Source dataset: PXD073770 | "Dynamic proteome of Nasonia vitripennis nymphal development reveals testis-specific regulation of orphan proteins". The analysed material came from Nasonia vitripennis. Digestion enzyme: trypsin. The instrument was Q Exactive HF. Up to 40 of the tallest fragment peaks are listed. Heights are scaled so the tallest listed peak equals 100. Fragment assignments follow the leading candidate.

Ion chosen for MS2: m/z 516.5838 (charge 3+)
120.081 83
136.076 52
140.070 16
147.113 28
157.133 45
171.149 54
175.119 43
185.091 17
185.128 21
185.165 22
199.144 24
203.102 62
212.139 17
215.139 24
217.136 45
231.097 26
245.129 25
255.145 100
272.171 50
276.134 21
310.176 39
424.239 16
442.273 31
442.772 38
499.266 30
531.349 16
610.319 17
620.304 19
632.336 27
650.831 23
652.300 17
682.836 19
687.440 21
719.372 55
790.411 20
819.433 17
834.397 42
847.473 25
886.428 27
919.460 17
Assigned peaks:
147.113	y1
310.176	y2
610.319	y5
886.428	y7
231.097	b2
203.102	a2
120.081	F immonium
136.076	Y immonium
Likeliest peptide: TEGVFQFEGKDYK (confidence 90%)
PTMs: none
Theoretical neutral mass: 1546.7304 Da
Explained intensity: 26%
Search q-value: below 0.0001
Measured neutral mass: 1546.730 Da
Order not fixed by the main ion series: T1-E2, G3-Q6, F7-E8, G9-D11